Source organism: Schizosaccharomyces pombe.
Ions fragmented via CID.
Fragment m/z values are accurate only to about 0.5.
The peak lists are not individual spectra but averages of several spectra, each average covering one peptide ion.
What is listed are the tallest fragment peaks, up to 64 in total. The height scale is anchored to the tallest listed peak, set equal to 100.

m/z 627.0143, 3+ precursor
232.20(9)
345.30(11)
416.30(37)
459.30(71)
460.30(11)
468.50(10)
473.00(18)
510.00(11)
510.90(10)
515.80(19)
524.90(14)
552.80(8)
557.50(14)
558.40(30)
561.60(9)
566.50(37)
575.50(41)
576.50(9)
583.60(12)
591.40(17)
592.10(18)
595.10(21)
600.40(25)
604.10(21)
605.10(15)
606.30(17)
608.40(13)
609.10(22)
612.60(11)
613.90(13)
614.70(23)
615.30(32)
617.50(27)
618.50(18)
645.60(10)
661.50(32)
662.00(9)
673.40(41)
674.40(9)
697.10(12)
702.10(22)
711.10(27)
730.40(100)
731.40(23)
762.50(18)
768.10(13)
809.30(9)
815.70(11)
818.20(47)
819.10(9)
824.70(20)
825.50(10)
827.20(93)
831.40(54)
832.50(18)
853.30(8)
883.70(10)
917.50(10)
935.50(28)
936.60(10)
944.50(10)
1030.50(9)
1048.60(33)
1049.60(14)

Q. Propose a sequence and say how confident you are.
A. ILELDHLTITGDVNIGR, probability 0.99

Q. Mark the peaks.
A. 730.40: y_7+ | 827.20: y_15++ | 459.30: y_4+ | 831.40: y_8+ | 673.40: y_6+ | 575.50: b_10++ | 566.50: b_10-H2O++ | 416.30: y_8++ | 1048.60: b_9+ | 661.50: b_12++ | 558.40: y_5+ | 935.50: b_8+ | 711.10: b_13++ | 731.40: y_7+ M+1 | 604.10: b_11++ | 824.70: b_15++ | 515.80: b_9-H2O++ | 473.00: y_9++ | 762.50: y_14++ | 832.50: y_8+ M+1 | 524.90: b_9++ | 1049.60: b_9+ M+1 | 768.10: b_14++ | 345.30: y_3+ | 460.30: y_4+ M+1 | 917.50: b_8-H2O+ | 468.50: b_8++ | 944.50: y_9+ | 883.70: y_16++ | 936.60: b_8+ M+1 | 674.40: y_6+ M+1 | 232.20: y_2+ | 853.30: b_16++